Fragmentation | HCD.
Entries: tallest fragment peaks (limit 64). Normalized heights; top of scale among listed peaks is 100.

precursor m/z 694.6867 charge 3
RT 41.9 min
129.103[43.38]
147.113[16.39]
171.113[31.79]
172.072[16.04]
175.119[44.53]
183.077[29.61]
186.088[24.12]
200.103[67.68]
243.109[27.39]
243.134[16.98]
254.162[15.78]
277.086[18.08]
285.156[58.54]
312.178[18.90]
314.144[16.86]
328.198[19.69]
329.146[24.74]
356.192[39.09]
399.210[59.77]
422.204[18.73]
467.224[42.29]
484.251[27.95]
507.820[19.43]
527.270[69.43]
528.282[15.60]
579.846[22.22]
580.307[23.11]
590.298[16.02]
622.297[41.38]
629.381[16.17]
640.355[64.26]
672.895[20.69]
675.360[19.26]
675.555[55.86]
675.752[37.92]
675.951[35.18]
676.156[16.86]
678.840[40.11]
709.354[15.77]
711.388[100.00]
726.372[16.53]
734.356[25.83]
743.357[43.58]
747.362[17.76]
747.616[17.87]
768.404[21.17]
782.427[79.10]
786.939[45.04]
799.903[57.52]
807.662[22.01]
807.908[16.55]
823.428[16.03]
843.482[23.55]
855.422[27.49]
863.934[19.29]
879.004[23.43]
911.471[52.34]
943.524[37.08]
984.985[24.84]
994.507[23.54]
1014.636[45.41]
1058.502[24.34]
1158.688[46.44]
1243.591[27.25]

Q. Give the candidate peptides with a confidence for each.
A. IGNAQIELGQM(ox)EAALQSHR, 0.99

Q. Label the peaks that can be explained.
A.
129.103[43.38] ?
147.113[16.39] ?
171.113[31.79] b2
172.072[16.04] int(GN)
175.119[44.53] y1
183.077[29.61] ?
186.088[24.12] int(NA)
200.103[67.68] int(AQ)
243.109[27.39] int(GNA)
243.134[16.98] int(IE)
254.162[15.78] ?
277.086[18.08] int(M(ox)E)
285.156[58.54] b3
312.178[18.90] y2
314.144[16.86] int(NAQ)
328.198[19.69] a4
329.146[24.74] ?
356.192[39.09] b4
399.210[59.77] y3
422.204[18.73] ?
467.224[42.29] b5-NH3
484.251[27.95] b5
507.820[19.43] ?
527.270[69.43] y4
528.282[15.60] ?
579.846[22.22] ?
580.307[23.11] b6-NH3
590.298[16.02] y11-CH4SO++
622.297[41.38] y11++
629.381[16.17] ?
640.355[64.26] y5
672.895[20.69] ?
675.360[19.26] ?
675.555[55.86] ?
675.752[37.92] ?
675.951[35.18] ?
676.156[16.86] ?
678.840[40.11] y12++
709.354[15.77] b7-NH3
711.388[100.00] y6
726.372[16.53] ?
734.356[25.83] y13-H2O++
743.357[43.58] y13++
747.362[17.76] ?
747.616[17.87] ?
768.404[21.17] ?
782.427[79.10] y7
786.939[45.04] ?
799.903[57.52] y14++
807.662[22.01] ?
807.908[16.55] ?
823.428[16.03] ?
843.482[23.55] ?
855.422[27.49] y15-NH3++
863.934[19.29] y15++
879.004[23.43] ?
911.471[52.34] y8
943.524[37.08] ?
984.985[24.84] y18++
994.507[23.54] y9-CH4SO
1014.636[45.41] ?
1058.502[24.34] y9
1158.688[46.44] ?
1243.591[27.25] y11

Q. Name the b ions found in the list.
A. b2, b3, b4 and b5.

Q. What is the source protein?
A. Outer dynein arm-docking complex subunit 4 (ODAD4, Q96NG3), residues 326 to 344.